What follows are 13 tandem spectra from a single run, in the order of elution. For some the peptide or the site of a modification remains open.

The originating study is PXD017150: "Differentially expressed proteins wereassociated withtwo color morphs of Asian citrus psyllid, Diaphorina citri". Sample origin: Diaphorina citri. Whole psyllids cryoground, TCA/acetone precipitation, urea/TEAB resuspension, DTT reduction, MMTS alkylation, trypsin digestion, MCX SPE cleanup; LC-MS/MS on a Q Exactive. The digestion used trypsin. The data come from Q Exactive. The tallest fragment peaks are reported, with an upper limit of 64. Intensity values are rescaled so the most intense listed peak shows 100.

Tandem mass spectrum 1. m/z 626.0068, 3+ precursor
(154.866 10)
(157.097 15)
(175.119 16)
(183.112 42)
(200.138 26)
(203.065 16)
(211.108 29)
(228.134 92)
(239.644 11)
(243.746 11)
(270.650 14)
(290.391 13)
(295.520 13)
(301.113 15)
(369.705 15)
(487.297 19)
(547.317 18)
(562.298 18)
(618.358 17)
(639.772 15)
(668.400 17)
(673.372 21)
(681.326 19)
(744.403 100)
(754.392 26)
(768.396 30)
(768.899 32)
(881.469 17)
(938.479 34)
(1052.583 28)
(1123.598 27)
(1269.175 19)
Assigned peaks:
| m/z | ion |
|---|---|
| 175.119 | y1+ |
| 744.403 | y8+ |
| 881.469 | y9+ |
| 938.479 | y10+ |
| 618.358 | y13++ |
| 768.396 | y17++ |
| 228.134 | b2+ |
| 673.372 | y15-H2O++ |
| 211.108 | b2-NH3+ |
| 200.138 | a2+ |
| 301.113 | int(N(+0.98)GGA) |
| 768.899 | y17++ 13C |
First choice: LNLN(+0.98)GGAIALGHPLGASGSR (confidence 0.90)

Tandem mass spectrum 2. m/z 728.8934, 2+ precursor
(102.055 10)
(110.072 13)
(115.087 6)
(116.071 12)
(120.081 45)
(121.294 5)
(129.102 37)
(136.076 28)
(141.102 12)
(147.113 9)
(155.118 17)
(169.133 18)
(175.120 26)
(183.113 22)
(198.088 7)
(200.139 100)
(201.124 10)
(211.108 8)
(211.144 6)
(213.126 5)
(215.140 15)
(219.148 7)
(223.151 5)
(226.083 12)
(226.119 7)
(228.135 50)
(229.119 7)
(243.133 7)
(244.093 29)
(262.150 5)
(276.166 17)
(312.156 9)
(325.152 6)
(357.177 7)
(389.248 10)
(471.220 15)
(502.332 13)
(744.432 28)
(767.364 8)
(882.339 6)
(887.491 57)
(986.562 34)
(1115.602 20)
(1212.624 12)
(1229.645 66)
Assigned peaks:
| m/z | ion |
|---|---|
| 175.120 | y1+ |
| 276.166 | y2+ |
| 389.248 | y3+ |
| 502.332 | y4+ |
| 744.432 | y6+ |
| 887.491 | y7+ |
| 986.562 | y8+ |
| 1115.602 | y9+ |
| 1229.645 | y10+ |
| 228.135 | b2+ |
| 471.220 | b4+ |
| 1212.624 | y10-NH3+ |
| 211.108 | b2-NH3+ |
| 325.152 | b3-NH3+ |
| 200.139 | a2+ |
| 201.124 | int(EV-CO) |
| 215.140 | int(LT) |
| 226.083 | int(NE-H2O) |
| 229.119 | int(EV) |
| 243.133 | int(VE(+14.02)) |
| 244.093 | int(NE) |
| 357.177 | int(INE) |
| 102.055 | E immonium |
First choice: NINEVE(+14.02)NQILTR (confidence 0.90)

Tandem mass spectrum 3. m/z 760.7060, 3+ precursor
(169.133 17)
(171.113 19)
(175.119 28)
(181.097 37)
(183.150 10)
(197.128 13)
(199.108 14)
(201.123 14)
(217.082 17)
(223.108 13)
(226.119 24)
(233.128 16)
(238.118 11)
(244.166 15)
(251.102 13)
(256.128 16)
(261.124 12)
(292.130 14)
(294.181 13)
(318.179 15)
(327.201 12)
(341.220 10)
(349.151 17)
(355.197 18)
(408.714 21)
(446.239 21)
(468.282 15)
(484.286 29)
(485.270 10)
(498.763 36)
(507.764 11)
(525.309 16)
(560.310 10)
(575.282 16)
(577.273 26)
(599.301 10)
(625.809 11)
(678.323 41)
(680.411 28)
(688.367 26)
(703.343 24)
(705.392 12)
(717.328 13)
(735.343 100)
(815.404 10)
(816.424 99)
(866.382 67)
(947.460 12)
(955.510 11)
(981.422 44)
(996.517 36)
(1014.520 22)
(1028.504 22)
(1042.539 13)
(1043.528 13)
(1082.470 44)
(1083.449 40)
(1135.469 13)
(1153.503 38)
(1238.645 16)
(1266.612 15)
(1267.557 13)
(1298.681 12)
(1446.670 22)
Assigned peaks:
| m/z | ion |
|---|---|
| 175.119 | y1+ |
| 318.179 | y2+ |
| 446.239 | y3+ |
| 577.273 | y4+ |
| 678.323 | y5+ |
| 735.343 | y6+ |
| 866.382 | y7+ |
| 981.422 | y8+ |
| 1082.470 | y9+ |
| 1153.503 | y10+ |
| 468.282 | b5+ |
| 525.309 | b6+ |
| 688.367 | b7+ |
| 816.424 | b8+ |
| 1014.520 | b10+ |
| 717.328 | y6-H2O+ |
| 1135.469 | y10-H2O+ |
| 1446.670 | y13-H2O+ |
| 947.460 | y17-H2O++ |
| 996.517 | b10-H2O+ |
| 183.150 | a2+ |
| 171.113 | int(AV) |
| 181.097 | int(PT-H2O) |
| 199.108 | int(PT) |
| 217.082 | int(TD) |
| 226.119 | int(QP) |
| 238.118 | int(PSA-H2O) |
| 256.128 | int(PSA) |
| 292.130 | int(YQ) |
| 349.151 | int(GYQ) |
| 355.197 | int(PSAV) |
| 575.282 | int(PSAVGY) |
| 599.301 | int(PTLATD) |
First choice: IPSAVGYQPTLATDMGTMQE(+14.02)R (confidence 0.90)

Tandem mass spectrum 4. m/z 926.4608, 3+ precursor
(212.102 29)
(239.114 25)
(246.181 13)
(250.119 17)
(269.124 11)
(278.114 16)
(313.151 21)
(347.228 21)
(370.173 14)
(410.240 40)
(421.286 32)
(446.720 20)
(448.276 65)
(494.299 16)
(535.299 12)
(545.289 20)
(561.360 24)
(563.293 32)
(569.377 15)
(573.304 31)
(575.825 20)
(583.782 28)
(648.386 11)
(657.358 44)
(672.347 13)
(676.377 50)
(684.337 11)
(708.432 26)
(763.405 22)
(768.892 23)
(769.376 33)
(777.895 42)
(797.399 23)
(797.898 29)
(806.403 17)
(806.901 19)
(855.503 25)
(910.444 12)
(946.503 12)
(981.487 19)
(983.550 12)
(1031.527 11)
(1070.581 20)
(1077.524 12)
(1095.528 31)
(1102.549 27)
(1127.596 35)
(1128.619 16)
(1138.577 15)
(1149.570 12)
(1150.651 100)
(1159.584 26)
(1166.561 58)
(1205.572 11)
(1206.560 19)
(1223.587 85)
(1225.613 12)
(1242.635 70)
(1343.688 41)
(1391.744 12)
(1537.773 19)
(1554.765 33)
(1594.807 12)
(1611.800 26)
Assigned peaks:
| m/z | ion |
|---|---|
| 246.181 | y2+ |
| 347.228 | y3+ |
| 448.276 | y4+ |
| 561.360 | y5+ |
| 708.432 | y6+ |
| 855.503 | y7+ |
| 983.550 | y8+ |
| 1070.581 | y9+ |
| 1127.596 | y10+ |
| 1242.635 | y11+ |
| 1343.688 | y12+ |
| 672.347 | y12++ |
| 1554.765 | y14+ |
| 777.895 | y14++ |
| 1611.800 | y15+ |
| 806.403 | y15++ |
| 239.114 | b2+ |
| 563.293 | b6+ |
| 676.377 | b7+ |
| 763.405 | b8+ |
| 910.444 | b9+ |
| 981.487 | b10+ |
| 1095.528 | b11+ |
| 1166.561 | b12+ |
| 583.782 | b12++ |
| 1223.587 | b13+ |
| 1225.613 | y11-NH3+ |
| 1537.773 | y14-NH3+ |
| 768.892 | y14-H2O++ |
| 769.376 | y14-NH3++ |
| 797.399 | y15-H2O++ |
| 797.898 | y15-NH3++ |
| 545.289 | b6-H2O+ |
| 446.720 | b9-H2O++ |
| 1031.527 | b11-CH4SO+ |
| 1077.524 | b11-H2O+ |
| 1159.584 | b13-CH4SO+ |
| 1205.572 | b13-H2O+ |
| 1206.560 | b13-NH3+ |
| 535.299 | a6+ |
| 648.386 | a7+ |
| 212.102 | int(PN) |
| 269.124 | int(GPN) |
| 313.151 | int(PNT) |
| 370.173 | int(GPNT) |
| 806.901 | y15++ 13C |
First choice: HTGPGILSM(+15.99)ANAGPNTN(+0.98)GSQFFITTVK (confidence 0.99)

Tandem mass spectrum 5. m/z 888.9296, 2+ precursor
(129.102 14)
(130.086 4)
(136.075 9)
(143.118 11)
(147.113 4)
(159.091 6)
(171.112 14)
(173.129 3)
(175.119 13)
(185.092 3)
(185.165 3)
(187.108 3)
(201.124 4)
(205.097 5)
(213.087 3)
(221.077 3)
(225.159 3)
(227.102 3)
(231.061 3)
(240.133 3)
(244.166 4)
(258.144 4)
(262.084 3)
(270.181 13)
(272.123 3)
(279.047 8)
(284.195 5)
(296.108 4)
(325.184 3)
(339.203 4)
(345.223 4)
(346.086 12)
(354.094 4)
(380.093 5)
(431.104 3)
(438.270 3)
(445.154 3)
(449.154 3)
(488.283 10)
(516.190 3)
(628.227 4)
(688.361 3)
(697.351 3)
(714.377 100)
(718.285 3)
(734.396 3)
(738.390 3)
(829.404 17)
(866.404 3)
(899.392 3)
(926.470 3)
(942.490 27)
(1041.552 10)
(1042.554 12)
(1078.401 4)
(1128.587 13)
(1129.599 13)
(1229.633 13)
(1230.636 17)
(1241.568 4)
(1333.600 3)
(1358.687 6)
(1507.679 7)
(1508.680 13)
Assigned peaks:
| m/z | ion |
|---|---|
| 175.119 | y1+ |
| 345.223 | y3+ |
| 488.283 | y4+ |
| 714.377 | y6+ |
| 829.404 | y7+ |
| 942.490 | y8+ |
| 1041.552 | y9+ |
| 1128.587 | y10+ |
| 1229.633 | y11+ |
| 1358.687 | y12+ |
| 1507.679 | y13+ |
| 171.112 | b2+ |
| 270.181 | b3+ |
| 697.351 | y6-NH3+ |
| 718.285 | b7-H2O+ |
| 143.118 | a2+ |
| 185.092 | int(DP-CO) |
| 187.108 | int(SV) |
| 213.087 | int(DP) |
| 227.102 | int(PE) |
| 279.047 | int(C(+45.99)E) |
| 380.093 | int(C(+45.99)ET) |
| 1042.554 | y9+ 13C |
| 1129.599 | y10+ 13C |
| 1230.636 | y11+ 13C |
First choice: GLVC(+45.99)ETSVLDPEE(+14.02)GIR (confidence 0.85)

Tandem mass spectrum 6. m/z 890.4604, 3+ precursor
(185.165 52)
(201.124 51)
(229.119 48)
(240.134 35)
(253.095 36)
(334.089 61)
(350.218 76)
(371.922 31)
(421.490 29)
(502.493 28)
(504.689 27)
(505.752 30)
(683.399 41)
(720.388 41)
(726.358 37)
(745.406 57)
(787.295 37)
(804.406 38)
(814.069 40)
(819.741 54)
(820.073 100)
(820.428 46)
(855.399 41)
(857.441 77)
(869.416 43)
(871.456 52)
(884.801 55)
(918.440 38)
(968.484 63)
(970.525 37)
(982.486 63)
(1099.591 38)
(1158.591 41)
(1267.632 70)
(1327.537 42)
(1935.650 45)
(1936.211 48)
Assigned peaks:
| m/z | ion |
|---|---|
| 720.388 | y7+ |
| 857.441 | y8+ |
| 819.741 | y22+++ |
| 350.218 | b3+ |
| 726.358 | b6+ |
| 855.399 | b7+ |
| 968.484 | b8+ |
| 1267.632 | b11+ |
| 185.165 | a2+ |
| 820.073 | y22+++ 13C |
First choice: VIHDNFEIVE(+14.02)GLMTTVHATTATQK (confidence 0.30) or VIHDNFE(+14.02)IVEGLMTTVHATTATQK (confidence 0.05)
The doubt is over which residue is modified.

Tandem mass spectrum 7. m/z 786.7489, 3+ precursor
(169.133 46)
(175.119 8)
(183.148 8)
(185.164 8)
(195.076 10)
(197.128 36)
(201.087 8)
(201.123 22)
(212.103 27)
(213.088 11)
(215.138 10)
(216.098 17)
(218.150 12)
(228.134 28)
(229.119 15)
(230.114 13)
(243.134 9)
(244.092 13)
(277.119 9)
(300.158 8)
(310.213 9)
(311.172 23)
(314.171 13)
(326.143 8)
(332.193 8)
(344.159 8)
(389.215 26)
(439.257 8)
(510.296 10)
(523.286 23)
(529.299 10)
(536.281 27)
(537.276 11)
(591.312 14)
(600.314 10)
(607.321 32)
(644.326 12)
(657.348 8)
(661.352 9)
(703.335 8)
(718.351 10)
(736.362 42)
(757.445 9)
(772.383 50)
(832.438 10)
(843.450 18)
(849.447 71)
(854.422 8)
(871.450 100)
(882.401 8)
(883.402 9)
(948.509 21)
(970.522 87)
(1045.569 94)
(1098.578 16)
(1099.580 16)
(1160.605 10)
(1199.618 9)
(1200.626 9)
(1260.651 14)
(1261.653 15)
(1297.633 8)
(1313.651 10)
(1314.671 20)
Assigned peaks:
| m/z | ion |
|---|---|
| 218.150 | y2+ |
| 332.193 | y3+ |
| 389.215 | y4+ |
| 536.281 | y5+ |
| 607.321 | y6+ |
| 736.362 | y7+ |
| 849.447 | y8+ |
| 948.509 | y9+ |
| 1045.569 | y10+ |
| 523.286 | y10++ |
| 1260.651 | y12+ |
| 529.299 | b5+ |
| 644.326 | b6+ |
| 772.383 | b7+ |
| 871.450 | b8+ |
| 970.522 | b9+ |
| 1098.578 | b10+ |
| 1199.618 | b11+ |
| 600.314 | b11++ |
| 1313.651 | b12+ |
| 657.348 | b12++ |
| 201.123 | y2-NH3+ |
| 718.351 | y7-H2O+ |
| 854.422 | b8-NH3+ |
| 591.312 | b11-H2O++ |
| 169.133 | int(PV-CO) |
| 197.128 | int(PV) |
| 201.087 | int(EA) |
| 212.103 | int(NP) |
| 215.138 | int(LE-CO) |
| 216.098 | int(TN) |
| 228.134 | int(QV) |
| 230.114 | int(QT) |
| 243.134 | int(LE) |
| 244.092 | int(DQ) |
| 310.213 | int(PVL) |
| 311.172 | int(NPV) |
| 314.171 | int(LEA) |
| 326.143 | int(QTN-H2O) |
| 344.159 | int(QTN) |
| 439.257 | int(PVLE) |
| 510.296 | int(PVLEA) |
| 1099.580 | b10+ 13C |
| 1200.626 | b11+ 13C |
| 1261.653 | y12+ 13C |
First choice: KGSLE(+14.02)DQVVQTNPVLEAFGNAK (confidence 0.75) or K(+14.02)GSLEDQVVQTNPVLEAFGNAK (confidence 0.05)
The doubt is over which residue is modified.

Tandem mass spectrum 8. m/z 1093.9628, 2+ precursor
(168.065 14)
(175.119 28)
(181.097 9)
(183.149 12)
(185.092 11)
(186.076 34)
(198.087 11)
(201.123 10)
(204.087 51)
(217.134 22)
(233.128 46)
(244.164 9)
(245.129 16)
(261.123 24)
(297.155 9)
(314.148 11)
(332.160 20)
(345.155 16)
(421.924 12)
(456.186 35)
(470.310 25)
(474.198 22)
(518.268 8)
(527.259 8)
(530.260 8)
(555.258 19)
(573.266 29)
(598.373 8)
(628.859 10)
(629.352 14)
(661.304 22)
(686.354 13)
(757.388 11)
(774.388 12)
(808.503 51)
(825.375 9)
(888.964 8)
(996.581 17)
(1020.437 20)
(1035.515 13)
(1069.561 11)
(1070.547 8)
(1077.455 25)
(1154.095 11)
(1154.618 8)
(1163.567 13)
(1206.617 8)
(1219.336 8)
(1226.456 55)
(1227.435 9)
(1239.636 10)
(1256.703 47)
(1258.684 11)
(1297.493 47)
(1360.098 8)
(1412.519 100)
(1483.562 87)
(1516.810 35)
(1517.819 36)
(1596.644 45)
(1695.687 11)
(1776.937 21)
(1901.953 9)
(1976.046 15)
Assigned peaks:
| m/z | ion |
|---|---|
| 175.119 | y1+ |
| 661.304 | y5+ |
| 774.388 | y6+ |
| 1020.437 | y8+ |
| 1077.455 | y9+ |
| 1226.456 | y10+ |
| 1297.493 | y11+ |
| 1412.519 | y12+ |
| 1483.562 | y13+ |
| 1596.644 | y14+ |
| 474.198 | b5-H2O+ |
| 573.266 | b6-H2O+ |
| 686.354 | b7-H2O+ |
| 757.388 | b8-H2O+ |
First choice: EFGGTVLAN(+0.98)AC(+45.99)GPC(+45.99)IGQWDR (confidence 0.99)

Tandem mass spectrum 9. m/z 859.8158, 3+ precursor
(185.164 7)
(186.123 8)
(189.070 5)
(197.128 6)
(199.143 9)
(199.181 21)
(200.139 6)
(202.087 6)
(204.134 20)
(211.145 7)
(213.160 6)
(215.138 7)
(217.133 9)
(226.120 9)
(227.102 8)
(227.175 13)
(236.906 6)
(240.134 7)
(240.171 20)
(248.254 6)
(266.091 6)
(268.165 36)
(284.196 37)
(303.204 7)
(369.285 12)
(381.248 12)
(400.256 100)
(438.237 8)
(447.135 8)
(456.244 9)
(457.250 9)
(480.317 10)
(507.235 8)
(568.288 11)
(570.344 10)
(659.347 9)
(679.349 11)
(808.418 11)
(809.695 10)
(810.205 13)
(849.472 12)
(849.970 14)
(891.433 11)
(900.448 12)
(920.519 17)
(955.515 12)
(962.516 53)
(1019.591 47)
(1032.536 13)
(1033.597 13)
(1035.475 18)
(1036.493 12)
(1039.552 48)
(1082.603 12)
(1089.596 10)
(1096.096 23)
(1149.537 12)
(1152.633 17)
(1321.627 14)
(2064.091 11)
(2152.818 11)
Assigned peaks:
| m/z | ion |
|---|---|
| 186.123 | b2+ |
| 920.519 | b9+ |
| 1019.591 | b10+ |
| 849.472 | b15++ |
| 962.516 | b17++ |
| 1039.552 | b19++ |
| 1096.096 | b20++ |
| 1152.633 | b21++ |
| 217.133 | b5-H2O++ |
| 226.120 | int(GPA) |
| 268.165 | int(PGL) |
| 284.196 | int(GLL) |
| 381.248 | int(PGLL) |
| 456.244 | int(NLEV) |
| 480.317 | int(PGLLV) |
| 679.349 | int(PKYE(+14.02)F) |
| 849.970 | b15++ 13C |
First choice: KGPAPLNLEVPKYE(+14.02)FPEPGLLVVG (confidence 0.30)

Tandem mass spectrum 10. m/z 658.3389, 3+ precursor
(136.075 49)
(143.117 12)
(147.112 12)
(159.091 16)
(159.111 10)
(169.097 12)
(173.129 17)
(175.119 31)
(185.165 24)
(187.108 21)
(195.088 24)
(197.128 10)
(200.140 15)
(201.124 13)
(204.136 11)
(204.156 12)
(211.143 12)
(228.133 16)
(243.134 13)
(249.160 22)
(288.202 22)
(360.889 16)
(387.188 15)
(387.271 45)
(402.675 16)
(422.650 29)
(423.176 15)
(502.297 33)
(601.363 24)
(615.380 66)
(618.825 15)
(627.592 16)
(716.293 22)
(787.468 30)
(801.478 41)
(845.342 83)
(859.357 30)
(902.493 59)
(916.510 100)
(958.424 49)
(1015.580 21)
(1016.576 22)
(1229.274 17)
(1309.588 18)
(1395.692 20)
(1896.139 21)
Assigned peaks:
| m/z | ion |
|---|---|
| 288.202 | y2+ |
| 387.271 | y3+ |
| 502.297 | y4+ |
| 615.380 | y5+ |
| 801.478 | y7+ |
| 916.510 | y8+ |
| 1015.580 | y9+ |
| 195.088 | b2+ |
| 716.293 | b7+ |
| 845.342 | b8+ |
| 423.176 | b8++ |
| 958.424 | b9+ |
| 159.111 | int(SV-CO) |
| 169.097 | int(SV-H2O) |
| 187.108 | int(SV) |
| 243.134 | int(EL) |
| 136.075 | Y immonium |
| 1016.576 | y9+ 13C |
First choice: GHYTEGAELVDSVLDVVR(+14.02) (confidence 0.35) or GHYTEGAELVDSVLD(+14.02)VVR (confidence 0.30)
The doubt is over which residue is modified.

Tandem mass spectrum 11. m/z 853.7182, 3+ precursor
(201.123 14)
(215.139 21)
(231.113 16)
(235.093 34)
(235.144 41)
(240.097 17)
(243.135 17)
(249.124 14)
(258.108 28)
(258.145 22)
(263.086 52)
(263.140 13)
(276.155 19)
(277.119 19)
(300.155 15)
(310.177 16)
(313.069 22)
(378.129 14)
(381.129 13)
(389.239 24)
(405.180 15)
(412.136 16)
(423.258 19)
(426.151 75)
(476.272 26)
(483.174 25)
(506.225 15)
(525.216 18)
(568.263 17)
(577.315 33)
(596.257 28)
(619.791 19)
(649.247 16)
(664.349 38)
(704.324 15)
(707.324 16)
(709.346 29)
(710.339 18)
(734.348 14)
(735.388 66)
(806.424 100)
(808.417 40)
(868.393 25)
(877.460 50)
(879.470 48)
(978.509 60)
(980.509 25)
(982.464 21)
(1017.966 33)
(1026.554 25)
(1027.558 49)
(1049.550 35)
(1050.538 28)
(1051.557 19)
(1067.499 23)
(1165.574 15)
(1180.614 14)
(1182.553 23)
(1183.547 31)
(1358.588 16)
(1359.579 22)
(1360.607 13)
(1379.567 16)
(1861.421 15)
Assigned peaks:
| m/z | ion |
|---|---|
| 276.155 | y2+ |
| 389.239 | y3+ |
| 476.272 | y4+ |
| 577.315 | y5+ |
| 664.349 | y6+ |
| 735.388 | y7+ |
| 806.424 | y8+ |
| 877.460 | y9+ |
| 978.509 | y10+ |
| 1049.550 | y11+ |
| 868.393 | y16++ |
| 1017.966 | y19++ |
| 1067.499 | y20++ |
| 263.086 | b2+ |
| 426.151 | b3+ |
| 525.216 | b4+ |
| 596.257 | b5+ |
| 709.346 | b6+ |
| 1379.567 | b11+ |
| 258.145 | y2-H2O+ |
| 710.339 | y14-H2O++ |
| 235.093 | a2+ |
| 568.263 | a5+ |
| 201.123 | int(SL) |
| 215.139 | int(LE-CO) |
| 235.144 | int(YV-CO) |
| 240.097 | int(QE-H2O) |
| 243.135 | int(LE) |
| 258.108 | int(QE) |
| 263.140 | int(YV) |
| 300.155 | int(ALD) |
| 313.069 | int(C(+45.99)Y) |
| 412.136 | int(C(+45.99)YV) |
| 483.174 | int(C(+45.99)YVA) |
First choice: LC(+45.99)YVALDFEQEMATAAASTSLEK with a sodium ion in place of a proton (+21.982 Da) (unlocalised) (confidence 0.90)

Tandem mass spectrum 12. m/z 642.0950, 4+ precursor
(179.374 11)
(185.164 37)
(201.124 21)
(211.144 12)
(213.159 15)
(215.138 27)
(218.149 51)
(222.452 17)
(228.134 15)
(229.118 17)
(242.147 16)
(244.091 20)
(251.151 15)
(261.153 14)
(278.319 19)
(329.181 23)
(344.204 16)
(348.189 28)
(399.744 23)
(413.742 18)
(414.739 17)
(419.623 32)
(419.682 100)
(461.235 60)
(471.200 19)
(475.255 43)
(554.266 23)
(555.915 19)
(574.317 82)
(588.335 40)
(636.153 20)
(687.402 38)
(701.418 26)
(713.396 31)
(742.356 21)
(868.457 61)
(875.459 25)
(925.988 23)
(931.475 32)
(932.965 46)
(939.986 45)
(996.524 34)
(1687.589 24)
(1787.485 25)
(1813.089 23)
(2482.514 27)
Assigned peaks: -
First choice: unidentified

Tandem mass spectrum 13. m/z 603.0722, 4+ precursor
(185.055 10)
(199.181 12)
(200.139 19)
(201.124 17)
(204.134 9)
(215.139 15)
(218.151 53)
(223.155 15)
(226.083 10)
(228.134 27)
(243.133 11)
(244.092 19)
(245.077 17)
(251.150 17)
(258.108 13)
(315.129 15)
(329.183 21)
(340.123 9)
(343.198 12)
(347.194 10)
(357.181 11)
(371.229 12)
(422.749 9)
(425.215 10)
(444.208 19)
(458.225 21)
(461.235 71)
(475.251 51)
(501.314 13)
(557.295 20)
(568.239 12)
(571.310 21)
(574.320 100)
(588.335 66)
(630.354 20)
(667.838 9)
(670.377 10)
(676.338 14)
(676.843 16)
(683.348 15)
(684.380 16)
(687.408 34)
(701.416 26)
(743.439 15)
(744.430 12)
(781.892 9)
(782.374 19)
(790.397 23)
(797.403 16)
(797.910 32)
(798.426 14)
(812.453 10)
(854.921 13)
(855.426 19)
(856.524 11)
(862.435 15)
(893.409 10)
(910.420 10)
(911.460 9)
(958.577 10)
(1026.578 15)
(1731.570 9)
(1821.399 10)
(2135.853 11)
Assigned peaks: -
First choice: unknown